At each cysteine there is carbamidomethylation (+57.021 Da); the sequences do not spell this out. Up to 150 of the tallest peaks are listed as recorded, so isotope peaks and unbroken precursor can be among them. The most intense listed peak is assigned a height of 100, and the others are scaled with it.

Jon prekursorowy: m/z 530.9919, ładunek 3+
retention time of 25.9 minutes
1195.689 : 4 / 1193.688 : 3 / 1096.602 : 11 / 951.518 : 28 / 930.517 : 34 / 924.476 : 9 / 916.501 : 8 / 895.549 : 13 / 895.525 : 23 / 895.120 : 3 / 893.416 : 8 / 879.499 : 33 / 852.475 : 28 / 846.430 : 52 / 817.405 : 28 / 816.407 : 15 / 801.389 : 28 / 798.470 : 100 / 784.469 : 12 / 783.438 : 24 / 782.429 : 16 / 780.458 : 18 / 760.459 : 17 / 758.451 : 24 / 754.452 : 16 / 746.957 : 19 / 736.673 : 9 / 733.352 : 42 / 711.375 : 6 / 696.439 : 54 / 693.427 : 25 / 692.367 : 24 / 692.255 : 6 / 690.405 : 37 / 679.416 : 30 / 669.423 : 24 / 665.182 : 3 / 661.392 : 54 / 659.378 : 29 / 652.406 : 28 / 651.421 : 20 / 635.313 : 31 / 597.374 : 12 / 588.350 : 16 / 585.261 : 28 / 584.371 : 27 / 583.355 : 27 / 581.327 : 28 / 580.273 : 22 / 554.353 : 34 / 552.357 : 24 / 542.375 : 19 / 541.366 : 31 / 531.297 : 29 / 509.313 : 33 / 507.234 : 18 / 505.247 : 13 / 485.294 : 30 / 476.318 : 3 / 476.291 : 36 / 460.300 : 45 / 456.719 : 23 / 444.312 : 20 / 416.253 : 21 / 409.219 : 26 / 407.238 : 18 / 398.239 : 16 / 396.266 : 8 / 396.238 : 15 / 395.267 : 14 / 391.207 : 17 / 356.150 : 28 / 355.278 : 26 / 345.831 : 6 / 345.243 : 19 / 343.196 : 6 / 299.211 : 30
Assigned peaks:
| m/z | ion |
|---|---|
| 345.243 | y(3) |
| 395.267 | PVVV internal |
| 444.312 | y(4) |
| 541.366 | y(5) |
| 583.355 | b(6) |
| 588.350 | y(11)-H2O++ |
| 652.406 | y(6)-NH3 |
| 661.392 | y(12)++ |
| 669.423 | y(6) |
| 679.416 | b(7)-NH3 |
| 696.439 | b(7) |
| 780.458 | y(7)-H2O |
| 798.470 | y(7) |
| 895.525 | y(8) |
| 1193.688 | y(11) |
Suggested sequence: VLGKGQLPEQPVVVK
Confidence: 99%
Elemental formula: C73H127N19O20
Calculated mass: 1589.9505 Da
Intensity explained: 26%
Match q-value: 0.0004
Source protein: Large ribosomal subunit protein uL15/eL18 domain-containing protein (CHLRE_02g115200v5, A8I2T0)
Position in protein: 110-124
Order not fixed by the main ion series: V1-G3, G5-Q6, V13-K15

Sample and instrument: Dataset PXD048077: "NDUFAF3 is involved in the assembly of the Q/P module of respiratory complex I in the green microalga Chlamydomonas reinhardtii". Sample: Chlamydomonas reinhardtii. The sample: material: purified mitochondria; extract: immunoprecipitation eluate. Enzyme used for proteolysis: trypsin. The instrument was Q Exactive.